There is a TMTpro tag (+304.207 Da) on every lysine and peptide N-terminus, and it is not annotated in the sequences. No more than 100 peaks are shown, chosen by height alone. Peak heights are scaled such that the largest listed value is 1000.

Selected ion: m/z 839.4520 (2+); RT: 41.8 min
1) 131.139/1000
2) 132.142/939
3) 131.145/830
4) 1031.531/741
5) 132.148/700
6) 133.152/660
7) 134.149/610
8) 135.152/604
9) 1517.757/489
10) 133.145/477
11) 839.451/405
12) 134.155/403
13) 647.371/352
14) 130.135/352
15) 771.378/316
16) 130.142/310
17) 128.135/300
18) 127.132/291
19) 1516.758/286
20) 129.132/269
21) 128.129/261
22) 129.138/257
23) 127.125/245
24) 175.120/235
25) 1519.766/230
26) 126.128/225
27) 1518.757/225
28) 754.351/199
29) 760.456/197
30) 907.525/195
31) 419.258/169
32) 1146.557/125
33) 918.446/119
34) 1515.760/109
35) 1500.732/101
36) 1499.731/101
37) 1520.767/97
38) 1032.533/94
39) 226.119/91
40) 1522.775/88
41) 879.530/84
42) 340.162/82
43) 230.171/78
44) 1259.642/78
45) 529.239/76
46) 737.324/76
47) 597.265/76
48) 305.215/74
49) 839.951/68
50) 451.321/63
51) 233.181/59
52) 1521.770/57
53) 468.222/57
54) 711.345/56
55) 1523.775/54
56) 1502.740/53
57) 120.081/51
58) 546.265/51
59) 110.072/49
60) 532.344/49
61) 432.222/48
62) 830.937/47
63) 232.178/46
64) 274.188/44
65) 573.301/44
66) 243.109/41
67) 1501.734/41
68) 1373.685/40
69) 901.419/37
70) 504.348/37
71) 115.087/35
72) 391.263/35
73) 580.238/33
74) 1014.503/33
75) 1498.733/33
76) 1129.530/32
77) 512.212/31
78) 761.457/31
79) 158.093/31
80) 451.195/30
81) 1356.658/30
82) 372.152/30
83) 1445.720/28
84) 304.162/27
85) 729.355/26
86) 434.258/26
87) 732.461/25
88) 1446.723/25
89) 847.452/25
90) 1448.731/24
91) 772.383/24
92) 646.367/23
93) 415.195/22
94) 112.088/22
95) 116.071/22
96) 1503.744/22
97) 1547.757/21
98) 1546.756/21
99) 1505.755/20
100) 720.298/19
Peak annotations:
mz,ion
112.088,imm. R-NH3
120.081,imm. F
126.128,reporter
127.125,reporter
127.132,reporter
128.129,reporter
128.135,reporter
129.132,reporter
129.138,reporter
130.135,reporter
130.142,reporter
131.139,reporter
131.145,reporter
132.142,reporter
132.148,reporter
133.145,reporter
133.152,reporter
134.149,reporter
134.155,reporter
135.152,reporter
158.093,y1-NH3
175.120,y1
226.119,internal-PQ
243.109,internal-QN
304.162,y2
305.215,whole tag
340.162,internal-PQN
372.152,internal-NQE
391.263,a1
415.195,y3-NH3
419.258,b1
432.222,y3
468.222,internal-PQNQ
504.348,a2
529.239,y4-NH3
532.344,b2
546.265,y4
597.265,internal-PQNQE
647.371,b3
732.461,a4
754.351,y6-NH3
760.456,b4
761.457,b4 M+1
771.378,y6
772.383,y6 M+1
830.937,precursor-NH3(2+)
839.451,precursor(2+)
839.951,precursor(2+) M+1
879.530,a5
901.419,y7-NH3
907.525,b5
918.446,y7
1014.503,y8-NH3
1031.531,y8
1032.533,y8 M+1
1129.530,y9-NH3
1146.557,y9
1259.642,y10
First choice: NIDLFPQNQER 0.99
Modifications: only the fixed ones
Calculated monoisotopic mass: 1676.8807 Da
Precursor error: +5.2 ppm
Bond coverage: 9 of 10
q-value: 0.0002
Protein: Solute carrier family 12 member 7 (Slc12a7, Q9WVL3)
Taxon: Mus musculus
Order not fixed by the main ion series: P6-Q7

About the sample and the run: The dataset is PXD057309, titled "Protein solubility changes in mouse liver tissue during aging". The specimen is from Mus musculus. Sample conditions: run type: fraction series; material: liver; fraction: 40. Proteins were proteolysed with trypsin. The peptide ions were fragmented by HCD; the mass spectrometer was Orbitrap Exploris 480.